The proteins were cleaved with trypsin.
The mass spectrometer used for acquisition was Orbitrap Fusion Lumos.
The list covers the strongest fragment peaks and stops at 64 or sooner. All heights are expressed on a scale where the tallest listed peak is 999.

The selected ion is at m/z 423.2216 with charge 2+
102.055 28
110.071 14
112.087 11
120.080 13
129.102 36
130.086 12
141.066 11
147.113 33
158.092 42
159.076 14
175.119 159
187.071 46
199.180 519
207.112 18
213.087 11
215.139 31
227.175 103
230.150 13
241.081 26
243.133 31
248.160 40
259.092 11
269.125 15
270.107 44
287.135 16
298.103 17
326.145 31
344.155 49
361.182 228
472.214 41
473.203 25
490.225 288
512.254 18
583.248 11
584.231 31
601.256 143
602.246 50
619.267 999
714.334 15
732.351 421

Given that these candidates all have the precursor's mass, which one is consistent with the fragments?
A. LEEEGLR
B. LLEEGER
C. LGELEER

LLEEGER, labeled B.

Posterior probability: 0.99
Peak labels: 102.055 E immonium; 112.087 R-NH3 immonium; 158.092 y(1)-NH3; 159.076 internal EG-CO; 175.119 y(1); 187.071 internal EG; 199.180 a(2); 215.139 internal LE-CO; 227.175 b(2); 241.081 internal EE-H2O; 243.133 internal LE; 259.092 internal EE; 287.135 y(2)-NH3; 344.155 y(3)-NH3; 361.182 y(3); 472.214 y(4)-H2O; 490.225 y(4); 601.256 y(5)-H2O; 602.246 y(5)-NH3; 619.267 y(5); 714.334 y(6)-H2O; 732.351 y(6)